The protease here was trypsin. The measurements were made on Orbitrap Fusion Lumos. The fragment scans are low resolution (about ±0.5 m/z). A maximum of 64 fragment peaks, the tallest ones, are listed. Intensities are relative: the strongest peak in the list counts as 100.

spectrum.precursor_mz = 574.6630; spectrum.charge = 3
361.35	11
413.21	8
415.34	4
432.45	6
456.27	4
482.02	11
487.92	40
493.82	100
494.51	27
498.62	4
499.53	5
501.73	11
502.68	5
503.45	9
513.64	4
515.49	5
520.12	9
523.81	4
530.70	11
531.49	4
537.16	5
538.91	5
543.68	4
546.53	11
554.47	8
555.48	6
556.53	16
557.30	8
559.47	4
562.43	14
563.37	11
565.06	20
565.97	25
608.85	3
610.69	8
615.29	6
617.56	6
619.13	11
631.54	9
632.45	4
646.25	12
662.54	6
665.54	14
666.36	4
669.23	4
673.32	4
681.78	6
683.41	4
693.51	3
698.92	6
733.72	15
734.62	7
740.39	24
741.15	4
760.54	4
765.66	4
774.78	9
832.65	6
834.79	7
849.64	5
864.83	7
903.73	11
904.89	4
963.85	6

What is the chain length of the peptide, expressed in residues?
Its length is 16 residues.

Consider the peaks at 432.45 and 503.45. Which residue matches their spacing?
The match is alanine (A): gap 71.00, residue mass 71.04.

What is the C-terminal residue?
Arginine, R.

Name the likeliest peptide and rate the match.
{"KPPTLAGLALEQAAWR": "98%"}

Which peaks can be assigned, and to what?
mz,ion
361.35,y2
432.45,y3
503.45,y4
631.54,y5
760.54,y6
665.54,b7
849.64,b9
482.02,b10++
546.53,b11++
646.25,b13++
774.78,b15++
632.45,y5 isotope
666.36,b7 isotope

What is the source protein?
Putative septum site-determining protein MinD (SELMODRAFT_131305, D8QTN2), residues 279 to 294.

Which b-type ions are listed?
b7, b9, b10, b11, b13 and b15.

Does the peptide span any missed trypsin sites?
None.

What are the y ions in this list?
y2, y3, y4, y5 and y6.